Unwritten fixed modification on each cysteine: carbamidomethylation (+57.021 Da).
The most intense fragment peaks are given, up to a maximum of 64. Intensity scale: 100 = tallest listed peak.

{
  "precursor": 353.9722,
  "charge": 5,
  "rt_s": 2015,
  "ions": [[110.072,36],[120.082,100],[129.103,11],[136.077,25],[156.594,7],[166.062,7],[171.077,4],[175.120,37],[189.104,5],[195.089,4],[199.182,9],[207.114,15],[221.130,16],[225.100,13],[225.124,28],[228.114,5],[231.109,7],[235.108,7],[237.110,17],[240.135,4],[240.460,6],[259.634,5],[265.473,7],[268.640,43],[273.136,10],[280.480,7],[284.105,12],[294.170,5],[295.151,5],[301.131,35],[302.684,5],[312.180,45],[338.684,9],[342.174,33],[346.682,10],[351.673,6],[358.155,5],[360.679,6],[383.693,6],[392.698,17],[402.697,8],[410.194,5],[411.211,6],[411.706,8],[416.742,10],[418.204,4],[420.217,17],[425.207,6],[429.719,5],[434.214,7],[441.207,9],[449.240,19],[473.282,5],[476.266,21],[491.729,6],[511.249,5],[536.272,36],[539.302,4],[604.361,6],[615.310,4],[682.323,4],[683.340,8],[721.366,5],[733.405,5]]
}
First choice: YHGKFSFDTFSHHR
Chance of being right: 0.99
Formula: C82H108N24O21
Calculated mass: 1764.8121 Da
Precursor mass error: +7.1 ppm
Intensity explained: 69%
Ion assignments: 175.120 (y1) | 312.180 (y2) | 156.594 (y2^2) | 449.240 (y3) | 225.124 (y3^2) | 536.272 (y4) | 268.640 (y4^2) | 683.340 (y5) | 342.174 (y5^2) | 392.698 (y6^2) | 301.131 (b2) | 358.155 (b3) | 360.679 (b6^2) | 434.214 (b7^2) | 491.729 (b8^2) | 294.170 (y2-18) | 295.151 (y2-17) | 259.634 (y4-18^2) | 383.693 (y6-18^2) | 441.207 (y7-18^2) | 615.310 (b5-18) | 351.673 (b6-18^2) | 425.207 (b7-18^2) | 273.136 (a2) | 195.089 (int(HG)) | 207.114 (int(FS-28)) | 225.100 (int(SH)) | 235.108 (int(FS)) | 110.072 (H immonium) | 120.082 (F immonium) | 136.077 (Y immonium)

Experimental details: Sample: Homo sapiens. Digest: trypsin. Fragmentation technique: HCD.